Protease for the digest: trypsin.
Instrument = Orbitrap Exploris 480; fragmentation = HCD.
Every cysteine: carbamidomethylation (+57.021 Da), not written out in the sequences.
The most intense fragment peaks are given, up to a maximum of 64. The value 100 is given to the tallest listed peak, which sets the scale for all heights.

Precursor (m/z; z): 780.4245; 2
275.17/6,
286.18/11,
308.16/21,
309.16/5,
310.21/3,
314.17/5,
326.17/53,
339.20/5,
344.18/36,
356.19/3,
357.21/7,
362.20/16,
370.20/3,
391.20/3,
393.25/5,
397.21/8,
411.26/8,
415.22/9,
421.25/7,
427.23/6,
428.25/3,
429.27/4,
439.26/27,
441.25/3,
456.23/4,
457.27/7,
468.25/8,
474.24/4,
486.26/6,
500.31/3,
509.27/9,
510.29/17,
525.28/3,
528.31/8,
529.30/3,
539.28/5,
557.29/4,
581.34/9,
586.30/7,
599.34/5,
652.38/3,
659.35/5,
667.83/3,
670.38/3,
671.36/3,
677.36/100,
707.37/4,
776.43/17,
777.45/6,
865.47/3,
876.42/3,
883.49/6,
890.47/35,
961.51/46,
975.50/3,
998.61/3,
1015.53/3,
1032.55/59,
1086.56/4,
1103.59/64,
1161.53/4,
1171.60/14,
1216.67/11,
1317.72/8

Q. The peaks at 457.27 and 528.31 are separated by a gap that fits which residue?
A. For a gap of 71.04, the match is alanine (A), with residue mass 71.04.

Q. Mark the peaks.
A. 275.17 [y(3)], 362.20 [y(4)], 509.27 [y(5)], 677.36 [y(7)], 776.43 [y(8)], 890.47 [y(9)], 961.51 [y(10)], 1032.55 [y(11)], 1103.59 [y(12)], 1216.67 [y(13)], 1317.72 [y(14)], 344.18 [b(3)], 457.27 [b(4)], 528.31 [b(5)], 599.34 [b(6)], 670.38 [b(7)], 883.49 [b(9)], 1015.53 [y(11)-17], 1086.56 [y(12)-17], 326.17 [b(3)-18], 439.26 [b(4)-18], 510.29 [b(5)-18], 581.34 [b(6)-18], 865.47 [b(9)-18], 429.27 [a(4)], 286.18 [internal-TIA], 356.19 [internal-AANV], 357.21 [internal-TIAA], 474.24 [internal-PAFSA]

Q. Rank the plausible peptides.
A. EITIAAANVPAFSAGK, confident, 99%

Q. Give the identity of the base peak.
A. Peak at m/z 677.36, assigned y(7): the last 7 residues (PAFSAGK), charge 1+.